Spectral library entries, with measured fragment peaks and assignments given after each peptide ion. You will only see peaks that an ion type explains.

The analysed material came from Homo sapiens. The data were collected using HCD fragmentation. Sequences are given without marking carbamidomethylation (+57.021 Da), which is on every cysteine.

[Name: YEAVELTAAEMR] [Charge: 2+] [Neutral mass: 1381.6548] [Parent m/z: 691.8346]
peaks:
1. m/z 102.055: 223 = imm E
2. m/z 104.053: 137 = imm M
3. m/z 136.075: 1000 = imm Y
4. m/z 143.117: 195 = internal AV-CO
5. m/z 171.112: 130 = internal AV
6. m/z 175.119: 460 = y1
7. m/z 187.144: 356 = internal LT-CO
8. m/z 201.086: 110 = internal EA
9. m/z 201.123: 211 = internal VE-CO
10. m/z 215.139: 236 = internal LT
11. m/z 229.118: 92 = internal VE
12. m/z 265.118: 608 = a2
13. m/z 293.113: 772 = b2
14. m/z 306.159: 172 = y2
15. m/z 364.148: 609 = b3
16. m/z 577.273: 191 = y5
17. m/z 678.321: 521 = y6
18. m/z 791.405: 411 = y7
19. m/z 920.448: 807 = y8
20. m/z 1019.513: 284 = y9
21. m/z 1090.554: 516 = y10
Estimated probability: 99%

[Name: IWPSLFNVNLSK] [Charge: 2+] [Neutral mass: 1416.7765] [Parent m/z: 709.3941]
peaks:
1. m/z 157.098: 74 = internal PS-CO
2. m/z 159.092: 109 = imm W
3. m/z 167.082: 57 = internal PS-H2O
4. m/z 185.093: 120 = internal PS
5. m/z 234.146: 87 = y2
6. m/z 272.176: 446 = a2
7. m/z 280.166: 94 = internal PSL-H2O
8. m/z 298.177: 80 = internal PSL
9. m/z 300.172: 325 = b2
10. m/z 461.272: 143 = y4
11. m/z 559.291: 43 = internal PSLFN
12. m/z 559.816: 759 = y10²⁺
13. m/z 652.857: 55 = y11²⁺
14. m/z 658.357: 81 = internal PSLFNV
15. m/z 674.386: 166 = y6
16. m/z 821.453: 264 = y7
17. m/z 934.538: 179 = y8
18. m/z 1021.571: 277 = y9
19. m/z 1100.617: 49 = y10-H2O
20. m/z 1118.625: 1000 = y10
Estimated probability: 99%

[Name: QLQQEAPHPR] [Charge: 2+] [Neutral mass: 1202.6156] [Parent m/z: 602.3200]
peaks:
1. m/z 175.120: 67 = y1
2. m/z 214.157: 273 = a2
3. m/z 225.124: 53 = b2-NH3
4. m/z 272.174: 361 = y2
5. m/z 353.183: 119 = b3-NH3
6. m/z 370.216: 72 = b3
7. m/z 473.240: 91 = y8-NH3²⁺
8. m/z 506.288: 562 = y4
9. m/z 577.324: 432 = y5
10. m/z 593.314: 1000 = precursor-H2O²⁺
11. m/z 706.367: 312 = y6
12. m/z 834.427: 502 = y7
13. m/z 962.484: 522 = y8
Estimated probability: 99%

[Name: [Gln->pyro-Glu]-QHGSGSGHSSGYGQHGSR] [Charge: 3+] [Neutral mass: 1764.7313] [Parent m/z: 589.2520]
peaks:
1. m/z 110.071: 916 = imm H
2. m/z 136.076: 108 = imm Y
3. m/z 167.092: 82 = internal HG-CO
4. m/z 175.119: 195 = y1
5. m/z 195.088: 111 = internal HG
6. m/z 221.103: 935 = a2
7. m/z 249.098: 1000 = b2
8. m/z 306.119: 283 = b3
9. m/z 319.172: 241 = y3
10. m/z 366.146: 152 = b8²⁺
11. m/z 393.149: 103 = b4
12. m/z 400.656: 81 = b9-H2O²⁺
13. m/z 409.662: 87 = b9²⁺
14. m/z 432.160: 79 = b5-H2O
15. m/z 450.171: 91 = b5
16. m/z 456.233: 246 = y4
17. m/z 472.682: 109 = b11-H2O²⁺
18. m/z 519.193: 151 = b6-H2O
19. m/z 576.215: 229 = b7-H2O
20. m/z 583.247: 104 = precursor-H2O³⁺
21. m/z 584.291: 106 = y5
22. m/z 594.224: 105 = b7
23. m/z 641.310: 338 = y6
24. m/z 750.321: 142 = y16-H2O²⁺
25. m/z 759.329: 189 = y16²⁺
26. m/z 804.375: 143 = y7
27. m/z 861.396: 353 = y8
28. m/z 948.427: 454 = y9
29. m/z 1018.431: 87 = y10-NH3
30. m/z 1035.458: 584 = y10
Estimated probability: 99%